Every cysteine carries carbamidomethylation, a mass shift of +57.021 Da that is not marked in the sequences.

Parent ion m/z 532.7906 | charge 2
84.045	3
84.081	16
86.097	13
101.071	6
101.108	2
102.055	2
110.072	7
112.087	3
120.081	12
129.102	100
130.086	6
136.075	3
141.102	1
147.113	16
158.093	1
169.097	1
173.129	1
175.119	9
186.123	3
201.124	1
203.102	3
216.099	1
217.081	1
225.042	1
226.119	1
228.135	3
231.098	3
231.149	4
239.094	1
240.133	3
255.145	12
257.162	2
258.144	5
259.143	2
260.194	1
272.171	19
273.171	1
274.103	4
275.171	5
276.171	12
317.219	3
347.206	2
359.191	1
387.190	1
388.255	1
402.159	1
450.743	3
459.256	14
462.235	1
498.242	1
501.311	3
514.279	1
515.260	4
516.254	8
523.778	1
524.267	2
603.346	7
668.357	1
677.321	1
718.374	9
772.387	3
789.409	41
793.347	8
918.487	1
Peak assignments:
m/z 147.113: y1
m/z 275.171: y2
m/z 388.255: y3
m/z 603.346: y5
m/z 718.374: y6
m/z 789.409: y7
m/z 459.256: y8++
m/z 276.171: b2
m/z 347.206: b3
m/z 462.235: b4
m/z 677.321: b6
m/z 129.102: y1-H2O
m/z 130.086: y1-NH3
m/z 257.162: y2-H2O
m/z 258.144: y2-NH3
m/z 450.743: y8-NH3++
m/z 259.143: b2-NH3
m/z 387.190: b7-NH3++
m/z 274.103: int ADS
m/z 402.159: int ADSQ
m/z 84.045: imm Q-NH3
m/z 84.081: imm K-NH3
m/z 86.097: imm L/I
m/z 101.071: imm Q
m/z 101.108: imm K
m/z 120.081: imm F
Ranking: {"FKADSQLQK": "99%"}
Modifications: none; Molecular formula: C47H77N13O15; Theoretical neutral mass: 1063.5662 Da; Mass error: +0.4 ppm; Backbone bonds with an ion: 7 of 8; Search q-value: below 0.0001; Stretches of unproven order: S5-Q6

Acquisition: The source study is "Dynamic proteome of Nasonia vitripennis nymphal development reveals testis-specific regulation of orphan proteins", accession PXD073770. The biological material was derived from Nasonia vitripennis. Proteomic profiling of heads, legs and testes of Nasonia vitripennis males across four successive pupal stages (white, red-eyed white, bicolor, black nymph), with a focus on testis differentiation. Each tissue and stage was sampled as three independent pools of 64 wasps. Proteolytic enzyme: trypsin. For these measurements the instrument was Q Exactive HF.